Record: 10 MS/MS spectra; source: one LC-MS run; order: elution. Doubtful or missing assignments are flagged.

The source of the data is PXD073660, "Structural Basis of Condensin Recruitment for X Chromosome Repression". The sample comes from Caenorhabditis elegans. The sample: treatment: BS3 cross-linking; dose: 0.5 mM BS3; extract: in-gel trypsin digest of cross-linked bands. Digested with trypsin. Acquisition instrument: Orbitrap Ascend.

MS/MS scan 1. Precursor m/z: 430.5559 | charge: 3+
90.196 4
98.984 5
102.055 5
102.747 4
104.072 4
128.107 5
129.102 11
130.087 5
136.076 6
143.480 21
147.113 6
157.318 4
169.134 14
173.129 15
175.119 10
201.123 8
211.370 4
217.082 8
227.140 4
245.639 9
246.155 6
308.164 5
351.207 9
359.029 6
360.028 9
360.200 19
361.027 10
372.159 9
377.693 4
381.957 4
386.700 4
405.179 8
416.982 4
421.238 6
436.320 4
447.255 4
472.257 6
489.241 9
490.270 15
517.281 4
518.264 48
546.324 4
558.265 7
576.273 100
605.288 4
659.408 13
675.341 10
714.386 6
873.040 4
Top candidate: KT[Formyl]M[Oxidation]IPVSENAR, 80%; else K[Formyl]TM[Oxidation]IPVSENAR, 5%
From protein: Mitotic chromosome and X-chromosome-associated protein mix-1 (mix-1, Q09591)
Protein's organism: Caenorhabditis elegans
Peak annotations (top candidate): immonium E 102.055 | y1+ 175.119 | SE internal 217.082 | y2+ 246.155 | b5++ 308.164 | y3+ 360.200 | y7-H2O++ 377.693 | y7++ 386.700 | b3+ 405.179 | y4+ 489.241 | a4+ 490.270 | b4+ 518.264 | y5+ 576.273 | y6+ 675.341 | b6+ 714.386

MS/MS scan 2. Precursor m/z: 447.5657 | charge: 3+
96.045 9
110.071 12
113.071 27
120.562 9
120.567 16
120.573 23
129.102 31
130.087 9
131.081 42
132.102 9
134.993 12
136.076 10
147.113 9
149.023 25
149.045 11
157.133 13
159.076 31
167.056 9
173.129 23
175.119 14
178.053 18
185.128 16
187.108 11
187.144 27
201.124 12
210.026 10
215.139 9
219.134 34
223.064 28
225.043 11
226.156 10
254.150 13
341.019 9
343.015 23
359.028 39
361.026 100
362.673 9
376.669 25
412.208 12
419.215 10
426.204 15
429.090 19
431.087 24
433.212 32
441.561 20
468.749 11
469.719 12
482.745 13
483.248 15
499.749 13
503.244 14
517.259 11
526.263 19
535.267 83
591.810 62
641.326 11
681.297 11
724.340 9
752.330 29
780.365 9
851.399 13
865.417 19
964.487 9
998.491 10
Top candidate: GTIANDKGEHVSI, 99%
Modified residues: none
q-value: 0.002
From protein: Mitotic chromosome and X-chromosome-associated protein mix-1 (mix-1, Q09591)
Protein's organism: Caenorhabditis elegans
Peak annotations: immonium H 110.071 | a2+ 131.081 | y1+ 132.102 | b2+ 159.076 | y2-H2O+ 201.124 | y2+ 219.134 | b3-H2O+ 254.150 | prec-H2O+++ 441.561 | y9++ 499.749 | b10-H2O++ 503.244 | y10-H2O++ 526.263 | y10++ 535.267 | y11++ 591.810 | y6+ 641.326 | y9+ 998.491

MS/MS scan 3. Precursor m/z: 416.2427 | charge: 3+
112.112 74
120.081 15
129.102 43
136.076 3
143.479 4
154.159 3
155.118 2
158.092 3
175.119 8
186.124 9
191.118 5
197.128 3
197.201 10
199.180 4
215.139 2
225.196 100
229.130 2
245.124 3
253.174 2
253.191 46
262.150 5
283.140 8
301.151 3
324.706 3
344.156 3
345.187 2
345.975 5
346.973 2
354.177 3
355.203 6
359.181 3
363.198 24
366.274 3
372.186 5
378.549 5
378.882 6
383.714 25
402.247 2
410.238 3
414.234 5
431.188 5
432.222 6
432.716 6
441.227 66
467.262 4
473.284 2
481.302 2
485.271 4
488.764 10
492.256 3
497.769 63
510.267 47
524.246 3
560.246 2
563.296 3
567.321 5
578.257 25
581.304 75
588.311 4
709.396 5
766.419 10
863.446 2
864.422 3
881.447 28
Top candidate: [Delta:H(2)C(2)]-ILIDGKAFTSR, 70%
Peak annotations: a1+ 112.112 | immonium F 120.081 | y1-NH3+ 158.092 | y1+ 175.119 | GK internal 186.124 | a2+ 225.196 | y2-NH3+ 245.124 | b2+ 253.191 | y2+ 262.150 | DGK internal 301.151 | b6-H2O++ 324.706 | y3-H2O+ 345.187 | y6++ 355.203 | y3+ 363.198 | b3+ 366.274 | DGKA internal 372.186 | y7++ 383.714 | prec-H2O+++ 410.238 | IDGK internal 414.234 | y8-H2O++ 432.222 | y8-NH3++ 432.716 | y8++ 441.227 | b4+ 481.302 | y9-H2O++ 488.764 | y4-H2O+ 492.256 | y9++ 497.769 | y4+ 510.267 | y5-H2O+ 563.296 | y5+ 581.304 | y6+ 709.396 | y7+ 766.419 | y8-NH3+ 864.422 | y8+ 881.447

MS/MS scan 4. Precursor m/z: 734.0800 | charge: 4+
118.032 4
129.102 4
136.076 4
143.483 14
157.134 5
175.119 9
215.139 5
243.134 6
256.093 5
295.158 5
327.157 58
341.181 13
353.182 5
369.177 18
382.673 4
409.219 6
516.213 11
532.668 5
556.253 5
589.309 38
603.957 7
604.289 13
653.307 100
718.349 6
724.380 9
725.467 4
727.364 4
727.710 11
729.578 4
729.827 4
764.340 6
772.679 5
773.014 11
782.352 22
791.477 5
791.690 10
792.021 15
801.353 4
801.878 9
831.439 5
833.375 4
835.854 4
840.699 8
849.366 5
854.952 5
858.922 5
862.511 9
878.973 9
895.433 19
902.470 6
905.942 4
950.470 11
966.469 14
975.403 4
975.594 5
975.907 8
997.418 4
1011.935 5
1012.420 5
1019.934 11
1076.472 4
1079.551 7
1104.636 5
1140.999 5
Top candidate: TNGIMTGGYNDPGNKPALIALEPM[Oxidation]YAR and an iron(III) ion in place of three protons (+52.911 Da), position not fixed by the fragments, 40%
Peak annotations: immonium Y 136.076 | y1+ 175.119 | LE-CO internal 215.139 | LE internal 243.134 | b3-NH3+ 256.093 | y5-CH4SO++ 295.158 | y5++ 327.157 | b4-NH3+ 369.177 | y6-H2O++ 382.673 | y3+ 409.219 | y4+ 556.253 | y5-CH4SO+ 589.309 | y5+ 653.307 | y6-CH4SO+ 718.349 | prec-H2O++++ 729.578 | prec-NH3++++ 729.827 | y6-H2O+ 764.340 | y21+++ 772.679 | y21+++ isotope 773.014 | y6+ 782.352 | y7-CH4SO+ 831.439 | y16++ 878.973 | y7+ 895.433 | y8-CH4SO+ 902.470 | y8+ 966.469 | b19-NH3++ 975.907 | y9+ 1079.551 | b22++ 1140.999

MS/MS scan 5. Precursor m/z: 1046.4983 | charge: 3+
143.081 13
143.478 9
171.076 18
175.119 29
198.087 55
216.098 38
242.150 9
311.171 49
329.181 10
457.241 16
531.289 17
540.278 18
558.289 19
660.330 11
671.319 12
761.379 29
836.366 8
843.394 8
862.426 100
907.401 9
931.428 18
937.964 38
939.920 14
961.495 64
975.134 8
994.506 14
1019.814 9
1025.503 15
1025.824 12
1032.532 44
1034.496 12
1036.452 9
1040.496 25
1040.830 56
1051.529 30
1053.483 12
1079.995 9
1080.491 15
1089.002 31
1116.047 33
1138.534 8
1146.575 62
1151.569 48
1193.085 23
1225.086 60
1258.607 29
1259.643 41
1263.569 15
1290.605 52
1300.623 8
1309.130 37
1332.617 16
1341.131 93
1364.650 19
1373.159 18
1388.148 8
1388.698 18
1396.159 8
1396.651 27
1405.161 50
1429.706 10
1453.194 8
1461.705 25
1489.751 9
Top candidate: [Carbamidomethyl]-GTLQTMM[Oxidation]AENIRDNTELNAVTTELQDR, 70%
Peak annotations: y1+ 175.119 | b2-H2O+ 198.087 | b2+ 216.098 | LQ internal 242.150 | b3-H2O+ 311.171 | b3+ 329.181 | b4+ 457.241 | y4+ 531.289 | b5-H2O+ 540.278 | b5+ 558.289 | y5+ 660.330 | b6-H2O+ 671.319 | y6+ 761.379 | b7+ 836.366 | y7+ 862.426 | b8+ 907.401 | y16++ 937.964 | b16++ 939.920 | y8+ 961.495 | y17++ 994.506 | y9+ 1032.532 | b9+ 1036.452 | prec-H2O+++ 1040.496 | prec-NH3+++ 1040.830 | y18++ 1051.529 | b18++ 1053.483 | b19-H2O++ 1079.995 | b19-NH3++ 1080.491 | b19++ 1089.002 | y19++ 1116.047 | b20++ 1138.534 | y10+ 1146.575 | y20++ 1151.569 | y21-CH4SO++ 1193.085 | y21++ 1225.086 | y22-CH4SO++ 1258.607 | b11+ 1263.569 | y22++ 1290.605 | y23-CH4SO++ 1309.130 | y23-NH3++ 1332.617 | y23++ 1341.131 | y24-CH4SO++ 1373.159 | y12+ 1388.698 | y24-H2O++ 1396.159 | y24-NH3++ 1396.651 | y24++ 1405.161 | y25-CH4SO++ 1429.706 | y25-NH3++ 1453.194 | y25++ 1461.705 | y13+ 1489.751

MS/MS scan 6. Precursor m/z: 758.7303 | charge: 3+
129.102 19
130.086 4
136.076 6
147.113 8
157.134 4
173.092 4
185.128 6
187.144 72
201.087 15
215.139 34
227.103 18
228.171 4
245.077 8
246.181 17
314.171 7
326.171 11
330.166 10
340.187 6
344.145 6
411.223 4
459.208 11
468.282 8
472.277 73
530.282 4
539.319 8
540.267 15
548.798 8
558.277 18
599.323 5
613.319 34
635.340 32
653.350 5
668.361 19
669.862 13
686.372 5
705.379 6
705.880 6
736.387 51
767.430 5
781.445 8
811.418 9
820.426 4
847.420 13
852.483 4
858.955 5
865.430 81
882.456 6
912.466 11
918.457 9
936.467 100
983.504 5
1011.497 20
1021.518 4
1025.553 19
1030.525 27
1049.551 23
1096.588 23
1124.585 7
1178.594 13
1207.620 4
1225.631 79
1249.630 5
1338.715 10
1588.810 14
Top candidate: unassigned

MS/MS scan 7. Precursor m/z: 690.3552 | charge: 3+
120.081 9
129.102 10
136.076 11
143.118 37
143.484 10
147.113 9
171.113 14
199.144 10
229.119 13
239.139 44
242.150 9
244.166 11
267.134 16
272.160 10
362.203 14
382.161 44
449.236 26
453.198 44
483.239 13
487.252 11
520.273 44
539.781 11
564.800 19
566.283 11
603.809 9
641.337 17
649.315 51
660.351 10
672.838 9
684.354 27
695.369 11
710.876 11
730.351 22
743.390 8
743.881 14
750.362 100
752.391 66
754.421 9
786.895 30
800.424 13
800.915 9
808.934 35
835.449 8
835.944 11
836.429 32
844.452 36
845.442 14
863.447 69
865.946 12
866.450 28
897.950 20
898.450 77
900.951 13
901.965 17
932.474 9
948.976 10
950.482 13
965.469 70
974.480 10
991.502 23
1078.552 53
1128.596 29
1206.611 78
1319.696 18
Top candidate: unknown

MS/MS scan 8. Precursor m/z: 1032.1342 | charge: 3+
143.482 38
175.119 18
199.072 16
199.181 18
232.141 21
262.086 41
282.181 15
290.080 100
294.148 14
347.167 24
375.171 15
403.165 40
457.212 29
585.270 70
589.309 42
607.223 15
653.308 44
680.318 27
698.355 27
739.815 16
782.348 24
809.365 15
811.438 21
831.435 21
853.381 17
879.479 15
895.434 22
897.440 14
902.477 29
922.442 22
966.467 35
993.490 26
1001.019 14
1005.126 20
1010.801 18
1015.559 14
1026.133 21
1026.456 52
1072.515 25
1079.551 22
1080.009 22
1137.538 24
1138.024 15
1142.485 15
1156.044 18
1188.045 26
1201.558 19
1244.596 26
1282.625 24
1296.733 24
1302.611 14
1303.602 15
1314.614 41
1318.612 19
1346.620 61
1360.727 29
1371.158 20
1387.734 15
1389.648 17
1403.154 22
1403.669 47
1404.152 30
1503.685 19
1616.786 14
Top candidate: C[Carbamidomethyl]EIGM[Oxidation]LTDGDRDVLNSTENM[Dioxidation]LLGAYMK, 20%; else C[Carbamidomethyl]EIGM[Oxidation]LTDGDRDVLNSTENMLLGAYM[Dioxidation]K, 15%
Peak annotations (top candidate): a2+ 262.086 | b2+ 290.080 | a3+ 375.171 | b3+ 403.165 | b5+ 607.223 | b13++ 739.815 | b15++ 853.381 | prec-CH4SO+++ 1010.801 | prec-H2O+++ 1026.133 | prec-NH3+++ 1026.456 | y9+ 1072.515 | y19++ 1080.009 | y20++ 1137.538 | y21++ 1188.045 | y10+ 1201.558 | y22++ 1244.596 | y11+ 1302.611 | y24-CH4SO++ 1314.614 | y24++ 1346.620 | y25-CH4SO++ 1371.158 | y12+ 1389.648 | y25++ 1403.154 | y13+ 1503.685 | y14+ 1616.786

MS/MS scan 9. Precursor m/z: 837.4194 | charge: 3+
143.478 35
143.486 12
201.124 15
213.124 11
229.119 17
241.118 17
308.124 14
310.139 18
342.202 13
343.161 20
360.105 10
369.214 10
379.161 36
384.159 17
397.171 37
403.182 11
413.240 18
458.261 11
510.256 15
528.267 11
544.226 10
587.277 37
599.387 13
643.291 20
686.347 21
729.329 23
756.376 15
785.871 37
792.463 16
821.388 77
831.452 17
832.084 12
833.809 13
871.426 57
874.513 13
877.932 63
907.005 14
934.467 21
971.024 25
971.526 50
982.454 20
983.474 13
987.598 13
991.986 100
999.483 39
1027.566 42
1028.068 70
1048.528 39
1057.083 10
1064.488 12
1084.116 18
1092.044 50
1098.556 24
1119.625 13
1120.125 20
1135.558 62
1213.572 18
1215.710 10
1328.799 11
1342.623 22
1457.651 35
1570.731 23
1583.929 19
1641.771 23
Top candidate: unidentified

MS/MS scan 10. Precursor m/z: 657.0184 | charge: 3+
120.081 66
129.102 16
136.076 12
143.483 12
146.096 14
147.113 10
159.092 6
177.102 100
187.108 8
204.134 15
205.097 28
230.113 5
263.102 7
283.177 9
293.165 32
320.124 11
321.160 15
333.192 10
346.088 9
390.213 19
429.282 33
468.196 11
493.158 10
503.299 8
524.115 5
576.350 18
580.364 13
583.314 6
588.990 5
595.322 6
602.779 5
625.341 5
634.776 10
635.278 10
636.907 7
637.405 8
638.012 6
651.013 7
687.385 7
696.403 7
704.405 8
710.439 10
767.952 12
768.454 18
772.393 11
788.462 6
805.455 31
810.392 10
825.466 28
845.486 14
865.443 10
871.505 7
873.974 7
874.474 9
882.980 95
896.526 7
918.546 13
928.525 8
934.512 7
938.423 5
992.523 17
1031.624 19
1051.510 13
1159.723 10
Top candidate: GFDDDFIKLLTQFPK[Carbamidomethyl]K, 60%; else GFDDDFIKLLTQFPKK[Carbamidomethyl], 15%
Peak annotations (top candidate): immonium F 120.081 | y1-H2O+ 129.102 | y1+ 147.113 | a2+ 177.102 | b2+ 205.097 | TQ internal 230.113 | FD internal 263.102 | PK[Carbamidomethyl] internal 283.177 | b3+ 320.124 | DDD internal 346.088 | y3+ 429.282 | FDDD internal 493.158 | y4+ 576.350 | y9++ 580.364 | y14+++ 588.990 | y10++ 636.907 | y10++ isotope 637.405 | y15+++ 638.012 | prec-H2O+++ 651.013 | y5-NH3+ 687.385 | y5+ 704.405 | y11++ 710.439 | y12++ 767.952 | y12++ isotope 768.454 | y6+ 805.455 | y13++ 825.466 | y14-H2O++ 873.974 | y14-NH3++ 874.474 | y14++ 882.980 | y7+ 918.546 | b8+ 938.423 | y8+ 1031.624 | b9+ 1051.510 | y9+ 1159.723